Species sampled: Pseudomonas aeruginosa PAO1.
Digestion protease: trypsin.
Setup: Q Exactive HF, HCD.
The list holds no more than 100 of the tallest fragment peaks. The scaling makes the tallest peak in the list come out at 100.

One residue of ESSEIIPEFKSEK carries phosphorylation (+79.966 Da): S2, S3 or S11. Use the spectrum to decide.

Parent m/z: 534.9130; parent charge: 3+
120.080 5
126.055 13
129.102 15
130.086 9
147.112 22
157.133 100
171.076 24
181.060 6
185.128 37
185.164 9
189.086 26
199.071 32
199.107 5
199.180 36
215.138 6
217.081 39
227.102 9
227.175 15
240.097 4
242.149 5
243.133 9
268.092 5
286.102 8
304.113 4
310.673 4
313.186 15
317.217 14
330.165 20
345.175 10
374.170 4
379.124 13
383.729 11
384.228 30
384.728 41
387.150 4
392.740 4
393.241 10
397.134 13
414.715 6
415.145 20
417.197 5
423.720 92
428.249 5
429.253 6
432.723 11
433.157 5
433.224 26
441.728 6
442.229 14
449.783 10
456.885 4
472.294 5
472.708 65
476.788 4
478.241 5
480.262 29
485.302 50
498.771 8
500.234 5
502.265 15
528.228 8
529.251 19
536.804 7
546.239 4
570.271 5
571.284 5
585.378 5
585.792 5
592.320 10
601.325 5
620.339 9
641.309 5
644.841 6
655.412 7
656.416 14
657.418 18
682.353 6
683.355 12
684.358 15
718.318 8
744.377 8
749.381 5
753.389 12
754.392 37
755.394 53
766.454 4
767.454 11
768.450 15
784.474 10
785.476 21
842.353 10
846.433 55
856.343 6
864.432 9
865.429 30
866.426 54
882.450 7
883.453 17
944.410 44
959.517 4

y7²⁺ at 472.708, y8²⁺ at 529.251 and y7 at 944.410: consistent with S11, not with S3. The assignment to S11 agrees with b2 at 217.081, y7²⁺ at 472.708 and y7 at 944.410, while the assignment to S2 does not. Assigned site S11: ESSEIIPEFKS(+79.97)EK.

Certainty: very strong, 99%
Fragment assignments: 423.72 y7-H3PO4²⁺, 472.71 y7²⁺, 846.43 y7-H3PO4, 944.41 y7, 217.08 b2, 199.07 b2-H2O, 480.26 y8-H3PO4²⁺, 189.09 a2, 147.11 y1, 330.17 SEI internal, 415.15 b4-H2O, 529.25 y8²⁺, 502.27 PEFK internal, 129.10 y1-H2O, 345.18 y3-H3PO4, 130.09 y1-NH3, 620.34 y5-H3PO4, 286.10 b3-H2O, 718.32 y5, 528.23 b5-H2O, 536.80 y9-H3PO4²⁺, 644.84 y11-H3PO4²⁺, 601.33 y10-H3PO4²⁺, 749.38 y6-H3PO4, 641.31 b6-H2O, 120.08 imm(F), 433.16 b4, 585.79 y9²⁺, 417.20 SSEI internal, 304.11 b3, 546.24 b5, 374.17 PEF internal, 310.67 y5-H3PO4²⁺, 959.52 y8-H3PO4